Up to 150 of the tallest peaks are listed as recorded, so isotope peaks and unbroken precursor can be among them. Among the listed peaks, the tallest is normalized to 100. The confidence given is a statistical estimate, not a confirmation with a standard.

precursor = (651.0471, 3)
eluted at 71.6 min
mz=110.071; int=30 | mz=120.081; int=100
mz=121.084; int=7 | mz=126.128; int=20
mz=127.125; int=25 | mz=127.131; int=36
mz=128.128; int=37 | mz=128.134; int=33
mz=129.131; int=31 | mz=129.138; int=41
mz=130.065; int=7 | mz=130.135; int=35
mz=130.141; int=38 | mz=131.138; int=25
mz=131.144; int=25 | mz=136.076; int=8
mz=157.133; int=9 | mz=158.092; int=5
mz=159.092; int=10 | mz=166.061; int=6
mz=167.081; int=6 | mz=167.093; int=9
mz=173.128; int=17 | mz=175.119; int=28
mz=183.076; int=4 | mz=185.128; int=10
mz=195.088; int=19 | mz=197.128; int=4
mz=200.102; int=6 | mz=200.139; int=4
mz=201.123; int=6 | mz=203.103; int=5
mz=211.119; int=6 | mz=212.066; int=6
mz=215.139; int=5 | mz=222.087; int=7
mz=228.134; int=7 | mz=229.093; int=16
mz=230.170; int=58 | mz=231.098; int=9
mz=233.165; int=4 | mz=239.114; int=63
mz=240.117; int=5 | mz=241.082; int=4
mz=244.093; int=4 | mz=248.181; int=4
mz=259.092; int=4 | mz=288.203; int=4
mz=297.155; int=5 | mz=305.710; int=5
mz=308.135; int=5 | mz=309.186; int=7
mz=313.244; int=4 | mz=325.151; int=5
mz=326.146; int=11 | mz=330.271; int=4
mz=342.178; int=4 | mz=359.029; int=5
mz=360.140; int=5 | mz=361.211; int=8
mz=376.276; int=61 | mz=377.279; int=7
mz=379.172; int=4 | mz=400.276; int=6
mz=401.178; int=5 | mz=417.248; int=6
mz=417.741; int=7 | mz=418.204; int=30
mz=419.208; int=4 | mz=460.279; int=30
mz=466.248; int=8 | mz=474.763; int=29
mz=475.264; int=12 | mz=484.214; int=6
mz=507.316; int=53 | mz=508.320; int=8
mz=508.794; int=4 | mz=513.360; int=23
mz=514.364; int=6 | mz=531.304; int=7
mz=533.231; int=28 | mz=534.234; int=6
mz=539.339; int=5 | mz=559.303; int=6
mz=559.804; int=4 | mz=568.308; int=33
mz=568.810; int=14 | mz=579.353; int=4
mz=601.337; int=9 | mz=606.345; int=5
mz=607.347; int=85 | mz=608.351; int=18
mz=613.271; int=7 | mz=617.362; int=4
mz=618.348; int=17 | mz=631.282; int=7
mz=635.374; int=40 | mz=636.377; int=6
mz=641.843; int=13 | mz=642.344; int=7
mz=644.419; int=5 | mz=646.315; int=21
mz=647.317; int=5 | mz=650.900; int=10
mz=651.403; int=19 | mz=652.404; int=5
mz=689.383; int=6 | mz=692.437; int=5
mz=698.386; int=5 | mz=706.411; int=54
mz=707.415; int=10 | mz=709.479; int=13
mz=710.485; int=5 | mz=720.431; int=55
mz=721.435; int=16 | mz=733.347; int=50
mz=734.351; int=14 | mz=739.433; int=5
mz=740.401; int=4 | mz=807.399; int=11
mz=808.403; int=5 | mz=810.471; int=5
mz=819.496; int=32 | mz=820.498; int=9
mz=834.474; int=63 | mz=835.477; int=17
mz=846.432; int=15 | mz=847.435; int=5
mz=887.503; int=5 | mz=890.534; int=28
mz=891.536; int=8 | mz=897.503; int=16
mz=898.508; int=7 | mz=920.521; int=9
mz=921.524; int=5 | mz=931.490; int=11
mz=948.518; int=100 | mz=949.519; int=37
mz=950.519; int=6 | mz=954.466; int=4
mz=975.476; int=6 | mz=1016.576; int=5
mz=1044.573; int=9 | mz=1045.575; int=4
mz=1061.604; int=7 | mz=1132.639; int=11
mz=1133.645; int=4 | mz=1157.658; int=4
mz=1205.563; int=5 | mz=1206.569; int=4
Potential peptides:
- (+229.16)-MVFINNIALAQMK(+229.16), very high
Mods: a TMT 6/10/11-plex tag on the N-terminus and a TMT 6/10/11-plex tag on K13
Chemical formula: C83[13C]8H153N19[15N]2O21S2
Calculated monoisotopic mass: 1950.1200 Da
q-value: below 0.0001
Protein: Leucine-rich PPR motif-containing protein, mitochondrial (Lrpprc, Q6PB66)
Residues: 1175-1187
Precursor neutral mass: 1950.119 Da
Residues the ladder does not order: none
Peak assignments:
| m/z | ion |
|---|---|
| 376.28 | y1 |
| 507.32 | y2 |
| 635.37 | y3 |
| 706.41 | y4 |
| 819.50 | y5 |
| 890.53 | y6 |
| 361.21 | b1 |
| 460.28 | b2 |
| 607.35 | b3 |
| 720.43 | b4 |
| 834.47 | b5 |
| 948.52 | b6 |
| 1061.60 | b7 |
| 1132.64 | b8 |
| 617.36 | y3-H2O |
| 618.35 | y3-NH3 |
| 689.38 | y4-NH3 |
| 931.49 | b6-NH3 |
| 1044.57 | b7-NH3 |
| 579.35 | a3 |
| 692.44 | a4 |
| 920.52 | a6 |
| 157.13 | int(IA-CO) |
| 185.13 | int(IA) |
| 200.10 | int(AQ) |
| 200.14 | int(IN-CO) |
| 228.13 | int(IN) |
| 229.09 | int(NN) |
| 342.18 | int(INN) |
| 120.08 | imm F |
| 230.17 | cleaved tag |
| 126.13 | reporter |
| 127.13 | reporter |
| 127.13 | reporter |
| 128.13 | reporter |
| 128.13 | reporter |
| 129.13 | reporter |
| 129.14 | reporter |
| 130.14 | reporter |
| 130.14 | reporter |
| 131.14 | reporter |
| 131.14 | reporter |
| 121.08 | imm F isotope |
| 377.28 | y1 isotope |
| 508.32 | y2 isotope |
| 608.35 | b3 isotope |
| 636.38 | y3 isotope |
| 707.42 | y4 isotope |
| 721.44 | b4 isotope |
| 820.50 | y5 isotope |
| 835.48 | b5 isotope |
| 891.54 | y6 isotope |
| 921.52 | a6 isotope |
| 949.52 | b6 isotope |
| 950.52 | b6 2nd isotope |
| 1045.58 | b7-NH3 isotope |
| 1133.65 | b8 isotope |

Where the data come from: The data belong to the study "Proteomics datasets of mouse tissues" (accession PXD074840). Derived from Mus musculus. Recorded for this sample: strain: C57BL/6N; sex: male and female mixed in TMT set. The digest was prepared with trypsin. Fragmentation by HCD; spectra measured on Orbitrap Exploris 240.